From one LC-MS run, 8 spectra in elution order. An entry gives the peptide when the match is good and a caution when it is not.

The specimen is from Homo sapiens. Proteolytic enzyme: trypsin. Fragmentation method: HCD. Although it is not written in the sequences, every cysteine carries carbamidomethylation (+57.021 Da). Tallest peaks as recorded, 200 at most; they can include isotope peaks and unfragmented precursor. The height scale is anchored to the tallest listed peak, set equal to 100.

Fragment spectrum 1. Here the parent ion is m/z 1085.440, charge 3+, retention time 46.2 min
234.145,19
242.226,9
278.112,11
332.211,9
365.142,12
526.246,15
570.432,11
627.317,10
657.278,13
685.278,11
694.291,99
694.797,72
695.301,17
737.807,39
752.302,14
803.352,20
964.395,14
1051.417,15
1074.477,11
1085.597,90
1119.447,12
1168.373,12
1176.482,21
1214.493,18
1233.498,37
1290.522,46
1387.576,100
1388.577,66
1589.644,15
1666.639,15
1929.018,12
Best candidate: GYNHGQGSYSYSNSYNSPGGGGGSDYNYESK picked at isotope +1
Match confidence: 75%
Next best: GYNHGQGSYSYSN[Deamidated]SYNSPGGGGGSDYNYESK (confidence 10%)
Protein: Interleukin enhancer-binding factor 3 (ILF3, Q12906) | Observed mass: 3253.298 Da (M+1 peak)
Fragment ions (top candidate): 234.145 y2, 278.112 int(YN), 526.246 y4, 657.278 b6, 685.278 y14-H2O(2+), 694.291 y14(2+), 694.797 y14(2+) M+1, 695.301 y14(2+) M+2, 737.807 y15(2+), 803.352 y6, 964.395 b9, 1051.417 b10, 1119.447 y10, 1176.482 y11, 1214.493 b11, 1233.498 y12, 1290.522 y13, 1387.576 y14, 1388.577 y14 M+1, 1589.644 y30-H2O(2+)

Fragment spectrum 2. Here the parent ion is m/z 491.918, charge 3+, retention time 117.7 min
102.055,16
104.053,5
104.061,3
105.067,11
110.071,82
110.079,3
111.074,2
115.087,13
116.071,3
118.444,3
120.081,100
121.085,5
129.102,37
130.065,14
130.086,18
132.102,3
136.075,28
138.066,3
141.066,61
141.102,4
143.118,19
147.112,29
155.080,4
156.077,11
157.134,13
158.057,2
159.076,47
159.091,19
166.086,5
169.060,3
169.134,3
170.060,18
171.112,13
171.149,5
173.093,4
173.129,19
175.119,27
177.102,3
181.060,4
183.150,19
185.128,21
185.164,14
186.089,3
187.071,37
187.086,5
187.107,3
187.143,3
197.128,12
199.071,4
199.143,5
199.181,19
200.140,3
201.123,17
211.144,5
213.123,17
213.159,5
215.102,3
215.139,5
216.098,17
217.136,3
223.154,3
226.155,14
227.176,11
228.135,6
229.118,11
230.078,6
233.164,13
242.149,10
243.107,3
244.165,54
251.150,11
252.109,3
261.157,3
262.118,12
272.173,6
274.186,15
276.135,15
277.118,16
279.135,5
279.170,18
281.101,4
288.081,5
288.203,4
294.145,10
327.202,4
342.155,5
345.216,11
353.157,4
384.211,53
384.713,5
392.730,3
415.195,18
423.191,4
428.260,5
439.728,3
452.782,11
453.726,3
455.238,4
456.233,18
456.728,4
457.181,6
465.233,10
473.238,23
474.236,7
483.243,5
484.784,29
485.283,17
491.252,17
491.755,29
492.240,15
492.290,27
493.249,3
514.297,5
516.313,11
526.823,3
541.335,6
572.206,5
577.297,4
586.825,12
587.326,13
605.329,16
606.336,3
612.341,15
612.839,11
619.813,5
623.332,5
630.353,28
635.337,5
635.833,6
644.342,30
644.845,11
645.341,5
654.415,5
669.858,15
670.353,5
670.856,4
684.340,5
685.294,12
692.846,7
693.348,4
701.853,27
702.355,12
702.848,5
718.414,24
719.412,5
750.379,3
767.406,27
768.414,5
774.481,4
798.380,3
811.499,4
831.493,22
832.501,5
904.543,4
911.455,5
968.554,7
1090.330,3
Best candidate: ADDGFHLLLM[Oxidation]TPK
Match confidence: 99%
Next best: none
PTMs: oxidation on M10 | Chemical formula: C66H104N16O20S | Cleavages seen: 10 of 12 | Protein: Nucleolar protein 6 (NOL6, Q9H6R4) | Observed mass: 1472.732 Da | Order not fixed by the main ion series: G4-F5, L9-M10
Fragment ions: 104.053 Imm-M, 110.071 Imm-H, 111.074 Imm-H M+1, 120.081 Imm-F, 121.085 Imm-F M+1, 129.102 y1-H2O, 130.086 y1-NH3, 147.112 y1, 159.076 a2, 169.060 b2-H2O, 187.071 b2, 226.155 y2-H2O, 244.165 y2, 288.081 int(DDG), 327.202 y3-H2O, 342.155 int(GFH), 345.216 y3, 452.782 y8-CH4SO(2+), 455.238 int(GFHL), 457.181 int(DGFH), 474.236 y4-H2O, 484.784 y8(2+), 485.283 y8(2+) M+1, 541.335 y5-CH4SO, 586.825 y10(2+), 587.326 y5-H2O, 605.329 y5, 606.336 y5 M+1, 612.341 y11-CH4SO(2+), 612.839 y11-CH4SO(2+) M+1, 635.337 y11-H2O(2+), 635.833 y11-NH3(2+), 644.342 y11(2+), 644.845 y11(2+) M+1, 645.341 y11(2+) M+2, 654.415 y6-CH4SO, 669.858 y12-CH4SO(2+), 670.353 y12-CH4SO(2+) M+1, 670.856 y12-CH4SO(2+) M+2, 692.846 y12-H2O(2+), 693.348 y12-H2O(2+) M+1, 701.853 y12(2+), 702.355 y12(2+) M+1, 718.414 y6, 719.412 y6 M+1, 831.493 y7, 832.501 y7 M+1, 968.554 y8

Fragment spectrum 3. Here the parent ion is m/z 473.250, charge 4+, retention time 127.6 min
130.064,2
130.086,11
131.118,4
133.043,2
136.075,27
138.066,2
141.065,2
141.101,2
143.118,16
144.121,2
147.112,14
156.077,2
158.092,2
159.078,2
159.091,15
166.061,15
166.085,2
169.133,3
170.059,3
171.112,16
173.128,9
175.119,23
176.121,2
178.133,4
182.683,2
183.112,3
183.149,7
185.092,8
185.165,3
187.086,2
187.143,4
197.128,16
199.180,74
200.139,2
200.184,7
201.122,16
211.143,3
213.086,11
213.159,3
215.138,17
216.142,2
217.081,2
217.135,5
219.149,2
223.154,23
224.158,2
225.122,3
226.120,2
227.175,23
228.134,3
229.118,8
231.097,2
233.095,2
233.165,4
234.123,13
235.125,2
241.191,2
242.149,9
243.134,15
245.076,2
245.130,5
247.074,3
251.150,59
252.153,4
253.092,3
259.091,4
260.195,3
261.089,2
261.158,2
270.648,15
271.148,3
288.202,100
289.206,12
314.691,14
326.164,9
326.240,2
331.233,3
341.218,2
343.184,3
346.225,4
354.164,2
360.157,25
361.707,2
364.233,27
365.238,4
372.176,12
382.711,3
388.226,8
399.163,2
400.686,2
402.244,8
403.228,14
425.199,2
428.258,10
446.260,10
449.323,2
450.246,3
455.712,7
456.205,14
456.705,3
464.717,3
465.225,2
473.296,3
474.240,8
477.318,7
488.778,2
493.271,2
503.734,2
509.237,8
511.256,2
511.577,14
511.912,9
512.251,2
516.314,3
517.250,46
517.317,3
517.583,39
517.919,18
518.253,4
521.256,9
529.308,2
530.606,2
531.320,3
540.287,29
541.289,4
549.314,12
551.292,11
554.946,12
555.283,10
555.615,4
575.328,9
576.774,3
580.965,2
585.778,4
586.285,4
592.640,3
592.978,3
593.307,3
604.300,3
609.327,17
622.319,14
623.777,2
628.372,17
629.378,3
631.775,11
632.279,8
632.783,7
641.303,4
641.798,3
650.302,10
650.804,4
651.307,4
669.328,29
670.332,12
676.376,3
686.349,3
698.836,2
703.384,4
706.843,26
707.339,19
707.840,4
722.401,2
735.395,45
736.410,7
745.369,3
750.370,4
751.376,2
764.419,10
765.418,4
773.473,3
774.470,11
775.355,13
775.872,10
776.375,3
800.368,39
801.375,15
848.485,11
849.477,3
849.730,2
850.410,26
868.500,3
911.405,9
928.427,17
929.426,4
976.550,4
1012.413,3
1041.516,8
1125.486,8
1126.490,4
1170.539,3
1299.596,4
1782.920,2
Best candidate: LLLHLEELQMEHDIR picked at isotope +1
Match confidence: 90%
Next best: none
PTMs: none | Chemical formula: C83H137N23O25S | Cleavages seen: 14 of 14 | Protein: Helicase MOV-10 (MOV10, Q9HCE1) | Observed mass: 1888.971 Da (M+1 peak) | Order not fixed by the main ion series: none
Fragment ions: 158.092 y1-NH3, 175.119 y1, 176.121 y1 M+1, 199.180 a2, 200.184 a2 M+1, 201.122 int(DI-CO), 215.138 int(LE-CO), 216.142 int(LE-CO) M+1, 223.154 int(LH-CO), 224.158 int(LH-CO) M+1, 225.122 int(LE-H2O), 227.175 b2, 229.118 int(DI), 231.097 int(EE-CO), 233.095 int(ME-CO), 242.149 int(LQ), 243.134 int(LE), 251.150 int(LH), 252.153 int(LH) M+1, 253.092 int(HD), 259.091 int(EE), 261.089 int(ME), 270.648 y4(2+), 271.148 y4(2+) M+1, 288.202 y2, 289.206 y2 M+1, 326.164 y5-H2O(2+), 354.164 int(LEE-H2O), 364.233 int(LLH), 365.238 int(LLH) M+1, 372.176 int(LEE), 400.686 y6(2+), 403.228 y3, 449.323 a4, 455.712 y7-H2O(2+), 456.205 y7-NH3(2+), 456.705 y7-NH3(2+) M+1, 464.717 y7(2+), 477.318 b4, 509.237 int(HLEE), 517.250 y12(3+), 517.583 y12(3+) M+1, 517.919 y12(3+) M+2, 518.253 y12(3+) M+3, 521.256 y8(2+), 540.287 y4, 541.289 y4 M+1, 554.946 y13(3+), 555.283 y13(3+) M+1, 555.615 y13(3+) M+2, 576.774 y9-H2O(2+), 585.778 y9(2+), 592.640 y14(3+), 592.978 y14(3+) M+1, 593.307 y14(3+) M+2, 650.302 y10(2+), 650.804 y10(2+) M+1, 651.307 y10(2+) M+2, 669.328 y5, 670.332 y5 M+1, 706.843 y11(2+), 707.339 y11(2+) M+1, 707.840 y11(2+) M+2, 800.368 y6, 801.375 y6 M+1, 848.485 b7, 911.405 y7-NH3, 928.427 y7, 929.426 y7 M+1, 1041.516 y8, 1299.596 y10

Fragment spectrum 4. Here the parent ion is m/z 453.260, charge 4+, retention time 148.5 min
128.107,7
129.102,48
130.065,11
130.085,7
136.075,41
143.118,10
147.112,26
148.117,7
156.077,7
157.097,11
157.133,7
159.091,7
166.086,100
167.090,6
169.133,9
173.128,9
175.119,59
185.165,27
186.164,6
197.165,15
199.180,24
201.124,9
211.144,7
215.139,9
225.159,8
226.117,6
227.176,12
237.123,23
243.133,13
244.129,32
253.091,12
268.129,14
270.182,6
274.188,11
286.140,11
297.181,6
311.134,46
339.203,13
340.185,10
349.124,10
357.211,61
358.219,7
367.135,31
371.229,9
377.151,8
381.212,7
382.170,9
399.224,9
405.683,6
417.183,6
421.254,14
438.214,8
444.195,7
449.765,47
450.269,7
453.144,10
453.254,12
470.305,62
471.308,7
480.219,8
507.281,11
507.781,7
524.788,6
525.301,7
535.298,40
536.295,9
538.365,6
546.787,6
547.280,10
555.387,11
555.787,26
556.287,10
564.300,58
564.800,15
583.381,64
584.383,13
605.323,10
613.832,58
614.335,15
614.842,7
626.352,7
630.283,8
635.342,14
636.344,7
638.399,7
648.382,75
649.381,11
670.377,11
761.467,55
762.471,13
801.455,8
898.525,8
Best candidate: KDILLVNDHLLNFVR picked at isotope +1
Match confidence: 90%
Next best: none
PTMs: none | Chemical formula: C83H137N23O22 | Cleavages seen: 13 of 14 | Protein: Sister chromatid cohesion protein PDS5 homolog B (PDS5B, Q9NTI5) | Observed mass: 1809.011 Da (M+1 peak) | Order not fixed by the main ion series: K1-D2
Fragment ions: 175.119 y1, 199.180 int(IL-CO), 226.117 b2-H2O, 227.176 int(IL), 244.129 b2, 253.091 int(DH), 274.188 y2, 339.203 b3-H2O, 340.185 b3-NH3, 357.211 b3, 367.135 int(NDH), 421.254 y3, 449.765 y7(2+), 450.269 y7(2+) M+1, 480.219 int(NDHL), 507.281 y8(2+), 507.781 y8(2+) M+1, 524.788 b9(2+), 535.298 y4, 555.387 a5, 555.787 y9-NH3(2+), 556.287 y9-NH3(2+) M+1, 564.300 y9(2+), 564.800 y9(2+) M+1, 583.381 b5, 584.383 b5 M+1, 605.323 y10-NH3(2+), 613.832 y10(2+), 614.335 y10(2+) M+1, 614.842 y10(2+) M+2, 648.382 y5, 649.381 y5 M+1, 670.377 y11(2+), 761.467 y6, 762.471 y6 M+1, 898.525 y7

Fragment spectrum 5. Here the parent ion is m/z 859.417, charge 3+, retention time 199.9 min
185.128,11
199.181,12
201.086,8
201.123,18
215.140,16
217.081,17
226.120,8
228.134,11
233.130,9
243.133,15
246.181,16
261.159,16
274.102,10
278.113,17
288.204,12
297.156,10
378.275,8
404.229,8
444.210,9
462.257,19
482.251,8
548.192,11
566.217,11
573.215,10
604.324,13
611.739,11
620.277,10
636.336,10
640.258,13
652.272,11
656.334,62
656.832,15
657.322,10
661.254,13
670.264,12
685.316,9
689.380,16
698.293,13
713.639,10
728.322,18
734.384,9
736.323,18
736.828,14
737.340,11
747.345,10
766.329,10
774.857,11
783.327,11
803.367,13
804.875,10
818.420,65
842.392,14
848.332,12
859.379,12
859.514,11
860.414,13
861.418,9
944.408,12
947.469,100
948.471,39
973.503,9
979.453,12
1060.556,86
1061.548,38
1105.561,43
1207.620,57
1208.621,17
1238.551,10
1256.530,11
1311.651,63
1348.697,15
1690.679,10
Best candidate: SEGYNDLSLYNLFLEENISEVK
Match confidence: 99%
Next best: none
PTMs: none | Chemical formula: C115H174N26O41 | Cleavages seen: 11 of 21 | Protein: Pannexin-1 (PANX1, Q96RD7) | Observed mass: 2575.229 Da | Order not fixed by the main ion series: S1-E2, Y4-L9, Y10-N11, N17-I18, S19-E20, V21-K22
Fragment ions: 217.081 b2, 246.181 y2, 274.102 b3, 444.210 int(ENIS), 462.257 y4, 604.324 y10(2+), 689.380 y6, 818.420 y7, 848.332 b8-H2O, 947.469 y8, 948.471 y8 M+1, 979.453 b9, 1060.556 y9, 1207.620 y10, 1208.621 y10 M+1, 1238.551 b11-H2O, 1256.530 b11

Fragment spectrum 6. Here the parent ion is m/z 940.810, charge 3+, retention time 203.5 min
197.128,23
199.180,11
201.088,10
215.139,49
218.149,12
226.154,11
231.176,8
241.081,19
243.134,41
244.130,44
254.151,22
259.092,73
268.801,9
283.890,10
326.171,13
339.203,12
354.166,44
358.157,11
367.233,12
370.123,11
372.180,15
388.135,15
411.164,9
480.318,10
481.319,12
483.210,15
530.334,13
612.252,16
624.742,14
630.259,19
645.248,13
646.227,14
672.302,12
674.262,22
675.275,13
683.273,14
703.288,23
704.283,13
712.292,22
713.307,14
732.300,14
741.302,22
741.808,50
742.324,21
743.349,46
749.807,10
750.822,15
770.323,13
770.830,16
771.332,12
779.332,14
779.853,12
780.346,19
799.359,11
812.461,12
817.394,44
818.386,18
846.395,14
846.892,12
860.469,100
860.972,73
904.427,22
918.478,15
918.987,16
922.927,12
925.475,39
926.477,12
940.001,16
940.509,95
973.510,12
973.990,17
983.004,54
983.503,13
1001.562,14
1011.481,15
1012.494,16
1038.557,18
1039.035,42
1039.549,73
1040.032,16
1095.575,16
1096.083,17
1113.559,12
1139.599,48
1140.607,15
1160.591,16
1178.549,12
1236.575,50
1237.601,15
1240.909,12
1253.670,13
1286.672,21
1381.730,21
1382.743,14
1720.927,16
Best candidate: ELEEEIIEDPIQELTIEEHLIER picked at isotope +1
Match confidence: 70%
Next best: ELEEEIIEDPIQ[Deamidated]ELTIEEHLIER (confidence 20%)
Protein: Nucleolar complex protein 3 homolog (NOC3L, Q8WTT2) | Observed mass: 2819.408 Da (M+1 peak)
Fragment ions (top candidate): 215.139 a2, 243.134 b2, 326.171 int(DPI), 339.203 int(PIQ), 354.166 b3-H2O, 370.123 int(EEE-H2O), 372.180 b3, 388.135 int(EEE), 483.210 b4-H2O, 530.334 y4, 612.252 b5-H2O, 630.259 b5, 743.349 b6, 860.469 y14(2+), 860.972 y14(2+) M+1, 925.475 y7, 926.477 y7 M+1, 973.510 y16-H2O(2+), 973.990 y16-NH3(2+), 1038.557 y8, 1039.035 y17(2+), 1095.575 y18(2+), 1096.083 y18(2+) M+1, 1139.599 y9, 1140.607 y9 M+1, 1381.730 y11, 1382.743 y11 M+1

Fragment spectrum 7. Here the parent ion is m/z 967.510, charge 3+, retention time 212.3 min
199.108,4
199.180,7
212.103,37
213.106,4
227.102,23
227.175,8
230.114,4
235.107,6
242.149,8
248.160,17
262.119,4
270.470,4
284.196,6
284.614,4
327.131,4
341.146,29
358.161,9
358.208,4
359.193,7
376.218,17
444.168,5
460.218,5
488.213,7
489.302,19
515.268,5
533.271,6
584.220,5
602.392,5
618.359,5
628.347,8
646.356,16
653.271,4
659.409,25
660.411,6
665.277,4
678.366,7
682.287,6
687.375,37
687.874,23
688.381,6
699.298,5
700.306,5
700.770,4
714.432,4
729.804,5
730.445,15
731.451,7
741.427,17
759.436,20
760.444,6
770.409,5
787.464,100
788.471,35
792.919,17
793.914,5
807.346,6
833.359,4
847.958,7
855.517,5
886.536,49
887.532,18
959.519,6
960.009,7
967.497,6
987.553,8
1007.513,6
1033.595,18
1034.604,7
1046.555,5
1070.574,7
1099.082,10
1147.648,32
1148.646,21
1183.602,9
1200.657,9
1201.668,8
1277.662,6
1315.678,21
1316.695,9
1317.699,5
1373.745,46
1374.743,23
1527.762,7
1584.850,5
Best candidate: LLGFGSALLDNVDPNPENFVGAGIIQTK picked at isotope +1
Match confidence: 90%
Next best: none
PTMs: none | Chemical formula: C131H207N33O41 | Cleavages seen: 18 of 27 | Protein: AP-2 complex subunit alpha-1 (AP2A1, O95782) | Observed mass: 2899.508 Da (M+1 peak) | Order not fixed by the main ion series: F4-A7, L9-D10, N11-V12, P14-N15, P16-E17, T27-K28
Fragment ions: 199.108 int(PE-CO), 199.180 a2, 212.103 int(PN), 213.106 int(PN) M+1, 227.102 int(PE), 227.175 b2, 230.114 int(QT), 242.149 int(IQ), 248.160 y2, 262.119 int(NF), 284.196 b3, 327.131 int(DPN), 341.146 int(NPE), 358.208 y3-H2O, 359.193 y3-NH3, 376.218 y3, 488.213 int(PENF), 489.302 y4, 602.392 y5, 618.359 a7, 628.347 b7-H2O, 646.356 b7, 659.409 y6, 660.411 y6 M+1, 678.366 y13-H2O(2+), 687.375 y13(2+), 687.874 y13(2+) M+1, 688.381 y13(2+) M+2, 730.445 y7, 731.451 y7 M+1, 741.427 b8-H2O, 759.436 b8, 760.444 b8 M+1, 787.464 y8, 788.471 y8 M+1, 792.919 y15(2+), 886.536 y9, 887.532 y9 M+1, 987.553 b10, 1033.595 y10, 1034.604 y10 M+1, 1147.648 y11, 1148.646 y11 M+1, 1200.657 b12, 1201.668 b12 M+1, 1315.678 b13, 1373.745 y13, 1374.743 y13 M+1, 1584.850 y15

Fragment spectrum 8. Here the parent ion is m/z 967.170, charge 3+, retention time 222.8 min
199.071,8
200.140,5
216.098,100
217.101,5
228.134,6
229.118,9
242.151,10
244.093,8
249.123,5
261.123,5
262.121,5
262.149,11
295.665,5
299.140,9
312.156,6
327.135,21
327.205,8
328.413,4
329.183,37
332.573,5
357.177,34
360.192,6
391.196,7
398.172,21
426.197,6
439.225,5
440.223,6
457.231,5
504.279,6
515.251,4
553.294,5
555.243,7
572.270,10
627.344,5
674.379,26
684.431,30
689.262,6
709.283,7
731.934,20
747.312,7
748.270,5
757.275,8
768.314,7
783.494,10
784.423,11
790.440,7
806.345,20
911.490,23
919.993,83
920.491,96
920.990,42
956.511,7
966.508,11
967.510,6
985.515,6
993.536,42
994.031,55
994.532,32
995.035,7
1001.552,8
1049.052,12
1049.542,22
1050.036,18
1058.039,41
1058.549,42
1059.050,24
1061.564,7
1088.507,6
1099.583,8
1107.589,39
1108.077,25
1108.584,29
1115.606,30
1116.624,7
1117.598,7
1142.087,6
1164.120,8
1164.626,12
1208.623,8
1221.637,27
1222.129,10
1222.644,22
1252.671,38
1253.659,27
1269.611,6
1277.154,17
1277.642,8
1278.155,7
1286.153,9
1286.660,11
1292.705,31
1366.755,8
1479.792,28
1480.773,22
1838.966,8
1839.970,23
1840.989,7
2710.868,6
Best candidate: SQLQDLVEFPYVNLHNEVVGIIESR picked at isotope +1
Match confidence: 90%
Next best: none
PTMs: none | Chemical formula: C130H204N34O41 | Cleavages seen: 16 of 24 | Protein: Nuclear pore complex protein Nup160 (NUP160, Q12769) | Observed mass: 2898.488 Da (M+1 peak) | Order not fixed by the main ion series: S1-Q2, P10-V12, N13-L14, E17-V19, G20-I21, S24-R25
Fragment ions: 199.071 b2-NH3, 200.140 int(NL-CO), 216.098 b2, 217.101 b2 M+1, 228.134 int(NL), 229.118 int(DL), 242.151 int(QL), 244.093 int(QD), 261.123 int(PY), 262.149 y2, 312.156 b3-NH3, 327.205 int(VNL), 329.183 b3, 357.177 int(LQD), 360.192 int(PYV), 391.196 y3, 439.225 b4-H2O, 440.223 b4-NH3, 457.231 int(DLVE), 504.279 y4, 555.243 b5-NH3, 572.270 b5, 674.379 y6, 784.423 b7, 911.490 y16-NH3(2+), 919.993 y16(2+), 920.491 y16(2+) M+1, 920.990 y16(2+) M+2, 993.536 y17(2+), 994.031 y17(2+) M+1, 994.532 y17(2+) M+2, 995.035 y17(2+) M+3, 1001.552 y9, 1049.052 y18-H2O(2+), 1049.542 y18-NH3(2+), 1050.036 y18-NH3(2+) M+1, 1058.039 y18(2+), 1058.549 y18(2+) M+1, 1059.050 y18(2+) M+2, 1107.589 y19(2+), 1115.606 y10, 1164.120 y20(2+), 1164.626 y20(2+) M+1, 1221.637 y21(2+), 1222.129 y21(2+) M+1, 1252.671 y11, 1277.154 y22-NH3(2+), 1479.792 y13, 1838.966 y16, 1839.970 y16 M+1, 1840.989 y16 M+2